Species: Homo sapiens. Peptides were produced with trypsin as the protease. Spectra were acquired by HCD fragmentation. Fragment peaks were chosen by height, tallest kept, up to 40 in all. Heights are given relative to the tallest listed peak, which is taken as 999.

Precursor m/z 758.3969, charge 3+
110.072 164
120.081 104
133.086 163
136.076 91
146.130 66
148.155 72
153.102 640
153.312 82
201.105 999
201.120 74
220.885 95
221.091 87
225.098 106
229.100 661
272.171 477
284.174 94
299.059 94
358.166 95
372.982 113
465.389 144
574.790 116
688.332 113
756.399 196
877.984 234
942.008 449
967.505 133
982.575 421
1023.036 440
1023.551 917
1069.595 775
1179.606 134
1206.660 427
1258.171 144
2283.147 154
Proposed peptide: PMYGAVTSFLHSLIIQNEPR [0.90]
Modified residues: none | Elemental formula: C103H161N27O29S | Mass error: +0.6 ppm | Matched intensity: 55% | Bonds covered: 6 of 19 | Protein match: F-box only protein 4 (FBXO4, Q9UKT5) | Residues: 159-178 | Protein's organism: Homo sapiens
Ions assigned:
m/z 110.072: imm(H)
m/z 120.081: imm(F)
m/z 136.076: imm(Y)
m/z 201.105: a2
m/z 221.091: int(YG)
m/z 225.098: int(HS)
m/z 229.100: b2
m/z 272.171: y2
m/z 756.399: y6
m/z 982.575: y8
m/z 1023.036: y18++
m/z 1069.595: y9
m/z 1206.660: y10